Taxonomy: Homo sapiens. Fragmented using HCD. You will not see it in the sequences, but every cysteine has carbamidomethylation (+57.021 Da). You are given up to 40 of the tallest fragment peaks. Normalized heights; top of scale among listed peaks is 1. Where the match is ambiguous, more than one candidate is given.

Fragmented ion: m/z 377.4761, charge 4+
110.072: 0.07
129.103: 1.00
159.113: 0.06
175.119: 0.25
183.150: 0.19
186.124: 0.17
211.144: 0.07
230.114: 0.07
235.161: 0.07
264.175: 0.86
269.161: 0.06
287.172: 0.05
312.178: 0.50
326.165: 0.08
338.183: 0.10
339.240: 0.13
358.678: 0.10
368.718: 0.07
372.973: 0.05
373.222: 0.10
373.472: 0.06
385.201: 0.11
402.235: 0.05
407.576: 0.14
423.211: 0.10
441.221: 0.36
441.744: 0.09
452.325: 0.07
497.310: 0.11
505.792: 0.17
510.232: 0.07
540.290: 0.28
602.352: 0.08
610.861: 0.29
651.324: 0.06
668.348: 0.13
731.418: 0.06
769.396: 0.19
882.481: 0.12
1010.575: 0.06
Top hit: TGKPIKLTQVEHR
Probability: 99%
Chemical formula: C66H115N21O19 | Calculated monoisotopic mass: 1505.8678 Da | Error: +5.0 ppm | Explained intensity: 63% | Cleavages seen: 9 of 12 | Species: Homo sapiens | Precursor neutral mass: 1505.875 Da | Residues whose order the peaks leave open: T1-K3, P4-I5
Identified fragments: {"110.072": "immonium H", "175.119": "y1", "183.150": "PI-CO internal", "186.124": "GK internal", "211.144": "PI internal", "230.114": "TQ internal", "269.161": "b3-H2O", "287.172": "b3", "312.178": "y2", "326.165": "y5-NH3(2+)", "339.240": "KPI internal", "372.973": "precursor-H2O(4+)", "373.222": "precursor-NH3(4+)", "373.472": "precursor-NH3(4+)+i", "385.201": "y6(2+)", "407.576": "y10(3+)", "423.211": "y3-H2O", "441.221": "y3", "441.744": "y7(2+)", "452.325": "PIKL internal", "497.310": "b5", "505.792": "y8(2+)", "540.290": "y4", "602.352": "y10-NH3(2+)", "610.861": "y10(2+)", "651.324": "y5-NH3", "668.348": "y5", "769.396": "y6", "882.481": "y7", "1010.575": "y8"}